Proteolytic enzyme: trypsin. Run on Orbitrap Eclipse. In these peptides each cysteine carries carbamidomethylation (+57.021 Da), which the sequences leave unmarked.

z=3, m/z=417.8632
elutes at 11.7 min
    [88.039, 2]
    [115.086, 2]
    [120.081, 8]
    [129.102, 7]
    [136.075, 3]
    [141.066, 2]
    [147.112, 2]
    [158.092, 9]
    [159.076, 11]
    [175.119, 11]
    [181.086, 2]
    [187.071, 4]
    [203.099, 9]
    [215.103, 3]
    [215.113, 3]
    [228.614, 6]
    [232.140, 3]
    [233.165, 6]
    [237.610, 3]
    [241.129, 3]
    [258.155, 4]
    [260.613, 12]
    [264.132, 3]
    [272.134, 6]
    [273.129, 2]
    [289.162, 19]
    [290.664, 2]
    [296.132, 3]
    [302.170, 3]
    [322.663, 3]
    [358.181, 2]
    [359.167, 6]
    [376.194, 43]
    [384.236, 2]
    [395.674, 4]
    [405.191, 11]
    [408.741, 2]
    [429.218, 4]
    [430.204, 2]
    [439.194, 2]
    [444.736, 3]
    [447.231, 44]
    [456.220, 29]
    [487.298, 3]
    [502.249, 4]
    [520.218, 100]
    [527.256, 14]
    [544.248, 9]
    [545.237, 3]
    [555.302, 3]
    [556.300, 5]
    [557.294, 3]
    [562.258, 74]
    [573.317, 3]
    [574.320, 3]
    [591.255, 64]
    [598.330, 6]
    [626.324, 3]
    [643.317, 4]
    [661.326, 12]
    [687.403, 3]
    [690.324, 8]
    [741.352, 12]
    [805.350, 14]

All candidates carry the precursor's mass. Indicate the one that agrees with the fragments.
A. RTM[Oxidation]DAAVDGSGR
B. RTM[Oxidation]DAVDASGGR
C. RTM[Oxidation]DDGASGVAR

(B)
Matched b and y ion counts: 11 for A, 16 for B and 6 for C.

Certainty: 99%
Fragment matches: 88.039 [immonium D], 141.066 [internal-AS-H2O], 158.092 [y1-NH3], 159.076 [internal-AS], 175.119 [y1], 187.071 [internal-DA], 203.099 [b3++], 215.103 [internal-VD], 215.113 [y2-NH3], 232.140 [y2], 241.129 [b2-NH3], 258.155 [b2], 260.613 [b4++], 272.134 [y3-NH3], 289.162 [y3], 296.132 [b5++], 358.181 [y4-H2O], 359.167 [y4-NH3], 376.194 [y4], 405.191 [b3], 429.218 [y5-H2O], 430.204 [y5-NH3], 447.231 [y5], 456.220 [b4-CH4SO], 520.218 [b4], 527.256 [b5-CH4SO], 544.248 [y6-H2O], 545.237 [y6-NH3], 562.258 [y6], 591.255 [b5], 626.324 [b6-CH4SO], 643.317 [y7-H2O], 661.326 [y7], 690.324 [b6], 741.352 [b7-CH4SO], 805.350 [b7]